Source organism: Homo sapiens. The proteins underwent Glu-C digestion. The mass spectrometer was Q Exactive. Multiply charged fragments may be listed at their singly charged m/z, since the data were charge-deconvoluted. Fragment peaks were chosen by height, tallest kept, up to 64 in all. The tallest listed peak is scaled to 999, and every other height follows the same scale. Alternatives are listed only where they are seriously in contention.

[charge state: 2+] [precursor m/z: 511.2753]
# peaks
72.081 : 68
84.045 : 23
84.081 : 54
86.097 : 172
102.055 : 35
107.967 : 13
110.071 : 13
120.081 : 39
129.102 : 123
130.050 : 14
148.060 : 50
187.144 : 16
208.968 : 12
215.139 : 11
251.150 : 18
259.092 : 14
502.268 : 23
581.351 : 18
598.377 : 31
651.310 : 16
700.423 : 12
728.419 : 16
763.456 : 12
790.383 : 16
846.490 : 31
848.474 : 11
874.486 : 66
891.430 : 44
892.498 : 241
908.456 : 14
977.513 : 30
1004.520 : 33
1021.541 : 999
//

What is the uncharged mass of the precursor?
Take the m/z, subtract 1.00728, multiply what remains by 2, and you get 1020.536 Da.

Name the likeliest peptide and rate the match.
ITRARFEE (prob. 0.99)

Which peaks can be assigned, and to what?
148.060,y1
651.310,y5
908.456,y7
215.139,b2
598.377,b5
874.486,b7
130.050,y1-H2O
259.092,y2-H2O
790.383,y6-NH3
891.430,y7-NH3
581.351,b5-NH3
728.419,b6-NH3
187.144,a2
846.490,a7
502.268,parent-H2O²⁺
1021.541,parent
84.045,E-H2O immonium
86.097,L/I immonium
102.055,E immonium
120.081,F immonium

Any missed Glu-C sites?
Yes: after E7 (1 in all).